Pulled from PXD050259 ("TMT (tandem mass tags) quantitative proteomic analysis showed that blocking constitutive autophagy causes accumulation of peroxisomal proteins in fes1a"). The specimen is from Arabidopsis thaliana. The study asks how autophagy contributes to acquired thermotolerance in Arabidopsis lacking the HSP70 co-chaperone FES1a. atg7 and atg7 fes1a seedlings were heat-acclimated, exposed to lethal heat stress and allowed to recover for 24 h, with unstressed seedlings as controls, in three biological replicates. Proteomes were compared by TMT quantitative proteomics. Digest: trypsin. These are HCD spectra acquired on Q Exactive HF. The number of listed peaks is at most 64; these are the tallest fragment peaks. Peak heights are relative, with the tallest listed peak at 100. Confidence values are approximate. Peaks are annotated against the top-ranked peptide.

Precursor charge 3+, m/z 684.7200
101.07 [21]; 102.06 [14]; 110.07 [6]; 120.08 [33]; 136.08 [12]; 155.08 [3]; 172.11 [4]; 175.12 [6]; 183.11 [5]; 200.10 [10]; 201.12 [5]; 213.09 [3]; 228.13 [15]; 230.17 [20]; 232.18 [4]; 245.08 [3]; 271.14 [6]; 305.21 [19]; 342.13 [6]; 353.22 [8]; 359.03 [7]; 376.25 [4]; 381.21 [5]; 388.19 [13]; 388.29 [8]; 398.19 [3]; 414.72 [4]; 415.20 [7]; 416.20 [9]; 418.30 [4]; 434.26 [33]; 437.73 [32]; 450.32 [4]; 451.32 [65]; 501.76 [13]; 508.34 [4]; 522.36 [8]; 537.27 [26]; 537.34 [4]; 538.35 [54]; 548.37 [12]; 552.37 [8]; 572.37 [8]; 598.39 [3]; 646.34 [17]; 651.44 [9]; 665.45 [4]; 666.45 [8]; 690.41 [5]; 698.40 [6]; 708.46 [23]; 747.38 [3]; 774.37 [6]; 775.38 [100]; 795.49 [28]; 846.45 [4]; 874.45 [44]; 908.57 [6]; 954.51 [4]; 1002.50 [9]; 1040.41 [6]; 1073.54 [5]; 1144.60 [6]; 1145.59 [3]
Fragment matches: 451.32 is y1, 538.35 is y2, 651.44 is y3, 708.46 is y4, 795.49 is y5, 908.57 is y6, 434.26 is b1, 646.34 is b3, 775.38 is b4, 874.45 is b5, 1002.50 is b6, 1073.54 is b7, 747.38 is a4, 846.45 is a5, 172.11 is internal QA-CO, 183.11 is internal IS-H2O, 200.10 is internal QA, 201.12 is internal IS, 213.09 is internal PD, 228.13 is internal VQ, 245.08 is internal DE, 271.14 is internal QAA, 342.13 is internal PDE, 101.07 is Imm-Q, 102.06 is Imm-E, 305.21 is whole tag
Sequence: (tmtpro)-EPDEVQAAISGISK(tmtpro)
Confidence: confident
Other candidates: none found
Mods: a TMTpro tag on the N-terminus and a TMTpro tag on K14; Molecular formula: C77[13C]14H152N18[15N]4O30; Explained intensity: 61%; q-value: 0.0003